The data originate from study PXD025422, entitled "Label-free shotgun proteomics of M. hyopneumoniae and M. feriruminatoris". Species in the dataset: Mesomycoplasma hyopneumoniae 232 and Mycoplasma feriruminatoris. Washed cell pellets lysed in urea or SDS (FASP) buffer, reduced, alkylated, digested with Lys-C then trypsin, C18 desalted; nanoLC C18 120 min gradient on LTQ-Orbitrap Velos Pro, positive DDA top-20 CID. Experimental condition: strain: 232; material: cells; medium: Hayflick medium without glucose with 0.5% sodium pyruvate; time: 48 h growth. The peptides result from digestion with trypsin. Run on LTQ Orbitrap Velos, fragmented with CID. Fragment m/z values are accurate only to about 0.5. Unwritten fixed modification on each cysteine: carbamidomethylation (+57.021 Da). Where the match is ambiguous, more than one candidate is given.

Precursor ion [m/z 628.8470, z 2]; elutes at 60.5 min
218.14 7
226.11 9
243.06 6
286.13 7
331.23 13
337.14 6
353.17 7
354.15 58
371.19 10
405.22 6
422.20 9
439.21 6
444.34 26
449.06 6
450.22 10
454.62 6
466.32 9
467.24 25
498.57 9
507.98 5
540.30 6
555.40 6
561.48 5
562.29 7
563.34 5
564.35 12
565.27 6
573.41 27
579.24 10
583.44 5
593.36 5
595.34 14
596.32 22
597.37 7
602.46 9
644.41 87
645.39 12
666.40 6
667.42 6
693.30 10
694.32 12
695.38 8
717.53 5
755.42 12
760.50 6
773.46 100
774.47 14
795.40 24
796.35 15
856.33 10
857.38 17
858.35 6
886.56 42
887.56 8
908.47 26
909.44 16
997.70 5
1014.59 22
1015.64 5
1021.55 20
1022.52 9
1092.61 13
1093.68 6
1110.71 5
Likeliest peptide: QNQLEAEIIAK
How sure: almost certain
Also possible: none close
PTMs: none
Theoretical neutral mass: 1255.6772 Da
Mass error: +1.8 ppm
Intensity explained: 71%
From protein: Protein translocase subunit SecA (secA, Q601A7)
Position in protein: 460-470
Taxon: Mesomycoplasma hyopneumoniae
What each peak is: 773.46 y7; 644.41 y6; 354.15 b3-17; 886.56 y8; 573.41 y5; 444.34 y4; 908.47 b8-18; 467.24 b4-17; 795.40 b7-18; 1014.59 y9; 596.32 b5-17; 1021.55 b9-18; 774.47 y7 13C; 595.34 b5-18; 331.23 y3; 1092.61 b10-18; 645.39 y6 13C; 755.42 y7-18; 371.19 b3; 226.11 b2-17; 466.32 b4-18; 887.56 y8 13C; 597.37 b5-17 13C; 218.14 y2; 353.17 b3-18; 667.42 b6-17; 243.06 b2; 666.40 b6-18; 555.40 y5-18; 507.98 y9(2+); 1015.64 y9 13C